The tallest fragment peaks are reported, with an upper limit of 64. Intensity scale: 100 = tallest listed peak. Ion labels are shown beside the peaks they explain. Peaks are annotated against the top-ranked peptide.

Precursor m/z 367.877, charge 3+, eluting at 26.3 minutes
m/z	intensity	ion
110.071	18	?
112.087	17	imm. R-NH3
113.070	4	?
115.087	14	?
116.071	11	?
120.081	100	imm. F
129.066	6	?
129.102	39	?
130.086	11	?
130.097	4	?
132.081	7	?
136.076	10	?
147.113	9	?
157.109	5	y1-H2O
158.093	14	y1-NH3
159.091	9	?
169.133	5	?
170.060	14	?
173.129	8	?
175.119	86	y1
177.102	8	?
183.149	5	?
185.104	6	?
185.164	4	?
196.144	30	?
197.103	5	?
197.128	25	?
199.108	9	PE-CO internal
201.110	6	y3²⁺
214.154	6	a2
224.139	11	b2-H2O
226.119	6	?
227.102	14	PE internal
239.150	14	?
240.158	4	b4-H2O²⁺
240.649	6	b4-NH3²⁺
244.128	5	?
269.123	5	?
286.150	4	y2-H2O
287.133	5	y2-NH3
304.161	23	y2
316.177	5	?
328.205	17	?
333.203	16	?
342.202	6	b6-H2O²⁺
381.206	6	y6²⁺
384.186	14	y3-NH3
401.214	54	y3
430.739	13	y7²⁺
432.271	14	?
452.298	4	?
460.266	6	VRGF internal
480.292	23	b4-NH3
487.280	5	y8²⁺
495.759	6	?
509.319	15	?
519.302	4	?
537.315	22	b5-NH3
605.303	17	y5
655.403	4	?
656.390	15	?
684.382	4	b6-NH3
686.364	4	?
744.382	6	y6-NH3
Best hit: QLVRGFPER
Conf.: 99%
Formula: C49H80N16O13
Calculated mass: 1100.6091 Da
Intensity explained: 56%
Cleavages seen: 7 of 8
Observed mass: 1100.609 Da
Order not fixed by the main ion series: G5-F6

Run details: Conditions of this sample: run type: standard. MS/MS fragmentation: HCD. These are synthetic peptides, not a digest.